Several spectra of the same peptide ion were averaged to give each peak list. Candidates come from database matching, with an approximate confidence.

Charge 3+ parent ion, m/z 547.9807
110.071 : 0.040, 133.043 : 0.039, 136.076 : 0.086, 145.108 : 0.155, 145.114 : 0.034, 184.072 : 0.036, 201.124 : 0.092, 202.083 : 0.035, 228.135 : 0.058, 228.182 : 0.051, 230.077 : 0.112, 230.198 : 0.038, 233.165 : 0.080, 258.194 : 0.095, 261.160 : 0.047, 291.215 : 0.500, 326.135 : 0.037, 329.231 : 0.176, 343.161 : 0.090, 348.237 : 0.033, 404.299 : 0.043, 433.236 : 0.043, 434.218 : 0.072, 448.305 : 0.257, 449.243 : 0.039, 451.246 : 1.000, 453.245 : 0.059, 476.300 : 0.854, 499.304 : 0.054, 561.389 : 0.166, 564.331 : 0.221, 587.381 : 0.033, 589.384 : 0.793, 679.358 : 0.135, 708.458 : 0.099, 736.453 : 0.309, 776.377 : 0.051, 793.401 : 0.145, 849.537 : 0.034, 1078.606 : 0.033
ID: [+144.1021]-LAFLFLNDIC[+57.0215]K[+144.1021] (confidence 99%)
Monoisotopic mass: 1640.9204 Da; Order not shown by the fragments: none
Assignments: [(451.25, "y2"), (476.30, "b3"), (589.38, "b4"), (291.22, "y1"), (736.45, "b5"), (448.31, "a3"), (564.33, "y3"), (329.23, "b2"), (561.39, "a4"), (145.11, "whole tag"), (793.40, "y5"), (679.36, "y4"), (230.08, "ND internal"), (708.46, "a5"), (258.19, "b1"), (343.16, "LND internal"), (233.17, "FL-28 internal"), (434.22, "y2-17"), (228.14, "LN internal"), (776.38, "y5-17"), (261.16, "FL internal"), (433.24, "y2-18"), (133.04, "C(cam) immonium"), (230.20, "a1"), (202.08, "ND-28 internal"), (849.54, "b6"), (1078.61, "b8")]

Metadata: Sample source (organism): Plasmodium falciparum. For these spectra the fragmentation method was HCD.